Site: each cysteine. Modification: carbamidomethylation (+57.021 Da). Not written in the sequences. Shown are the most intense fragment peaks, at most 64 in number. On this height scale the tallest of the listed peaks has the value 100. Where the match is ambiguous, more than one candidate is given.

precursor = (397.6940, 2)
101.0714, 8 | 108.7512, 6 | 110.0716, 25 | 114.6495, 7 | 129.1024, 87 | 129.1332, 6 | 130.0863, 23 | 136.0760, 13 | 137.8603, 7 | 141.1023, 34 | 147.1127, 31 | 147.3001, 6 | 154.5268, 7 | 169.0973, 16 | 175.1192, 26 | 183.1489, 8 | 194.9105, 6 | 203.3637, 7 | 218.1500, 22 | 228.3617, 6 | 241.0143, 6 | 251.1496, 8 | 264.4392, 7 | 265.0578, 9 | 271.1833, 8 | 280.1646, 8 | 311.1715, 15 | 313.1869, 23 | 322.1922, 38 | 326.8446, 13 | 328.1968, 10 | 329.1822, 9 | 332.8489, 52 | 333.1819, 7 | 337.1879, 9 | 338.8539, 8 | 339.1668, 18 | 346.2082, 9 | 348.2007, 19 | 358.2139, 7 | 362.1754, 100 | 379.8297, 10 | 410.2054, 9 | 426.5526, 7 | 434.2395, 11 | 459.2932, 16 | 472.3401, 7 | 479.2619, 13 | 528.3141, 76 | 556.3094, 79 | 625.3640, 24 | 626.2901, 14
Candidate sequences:
#1 APS[Phospho]IQAK, probability 0.85
#2 APS[Phospho]LQAK, probability 0.15
These differ only by I and L, which have the same mass.
Modified residues: phosphorylation on S3
Theoretical neutral mass: 793.3735 Da
Error: -0.1 ppm
Backbone bonds with an ion: 6 of 6
Assigned peaks under the best match: {"imm(Q)": 101.0714, "y1-H2O": 129.1024, "y1-NH3": 130.0863, "a2": 141.1023, "y1": 147.1127, "b2": 169.0973, "y2": 218.1500, "int. PS[Phospho]": 265.0578, "y6-H3PO4++": 313.1869, "y3-H2O": 328.1968, "y3-NH3": 329.1822, "y3": 346.2082, "y6++": 362.1754, "y4": 459.2932, "b5-H3PO4": 479.2619, "y5-H3PO4": 528.3141, "y6-H3PO4": 625.3640, "y5": 626.2901}

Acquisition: Source species: Homo sapiens. Tandem mass spectra were obtained on Q Exactive HF.